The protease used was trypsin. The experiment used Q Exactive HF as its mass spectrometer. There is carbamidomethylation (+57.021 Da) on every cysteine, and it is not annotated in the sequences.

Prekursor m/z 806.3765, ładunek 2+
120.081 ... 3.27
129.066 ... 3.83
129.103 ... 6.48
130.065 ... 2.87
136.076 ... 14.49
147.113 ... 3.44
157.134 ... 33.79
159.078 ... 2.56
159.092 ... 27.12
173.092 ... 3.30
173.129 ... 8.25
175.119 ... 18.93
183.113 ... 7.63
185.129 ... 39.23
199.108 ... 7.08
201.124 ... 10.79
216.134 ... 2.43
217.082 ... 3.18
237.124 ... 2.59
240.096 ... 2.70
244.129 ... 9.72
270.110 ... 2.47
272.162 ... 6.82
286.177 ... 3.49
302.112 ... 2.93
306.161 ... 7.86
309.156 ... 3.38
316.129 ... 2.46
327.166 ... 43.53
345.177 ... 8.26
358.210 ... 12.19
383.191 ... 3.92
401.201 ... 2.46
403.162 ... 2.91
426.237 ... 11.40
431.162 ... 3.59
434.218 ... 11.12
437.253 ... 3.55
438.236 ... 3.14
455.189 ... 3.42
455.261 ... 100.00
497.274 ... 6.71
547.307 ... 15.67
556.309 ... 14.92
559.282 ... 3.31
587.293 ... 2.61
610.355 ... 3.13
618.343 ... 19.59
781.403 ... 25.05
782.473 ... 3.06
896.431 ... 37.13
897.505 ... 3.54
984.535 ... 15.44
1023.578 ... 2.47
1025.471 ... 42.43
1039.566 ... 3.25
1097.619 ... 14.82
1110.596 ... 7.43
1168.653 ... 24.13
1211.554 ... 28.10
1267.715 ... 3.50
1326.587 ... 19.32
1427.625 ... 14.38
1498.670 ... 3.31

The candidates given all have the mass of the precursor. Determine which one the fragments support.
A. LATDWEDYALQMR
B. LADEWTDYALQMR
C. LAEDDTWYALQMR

A, sequence LATDWEDYALQMR. Matching the b and y ions to the spectrum gives 16 for A, 10 for B and 9 for C.

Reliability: confident
Peak annotations: 175.119 [y1]; 306.161 [y2]; 434.218 [y3]; 547.307 [y4]; 618.343 [y5]; 781.403 [y6]; 896.431 [y7]; 1025.471 [y8]; 1211.554 [y9]; 1326.587 [y10]; 1427.625 [y11]; 1498.670 [y12]; 185.129 [b2]; 286.177 [b3]; 401.201 [b4]; 587.293 [b5]; 383.191 [b4-H2O]; 157.134 [a2]; 173.092 [internal AT]; 217.082 [internal TD]; 302.112 [internal DW]; 316.129 [internal WE]; 403.162 [internal TDW]; 136.076 [immonium Y]; 159.092 [immonium W]
Looks chimeric with: SGVTVALSDILTPPNK/2 at m/z 806.45, with 147.113 [y1]; 244.129 [b3]; 345.177 [b4]; 358.210 [y3]; 455.261 [y4]; 556.309 [y5]; 782.473 [y7]; 897.505 [y8]; 984.535 [y9]; 1097.619 [y10]; 1168.653 [y11]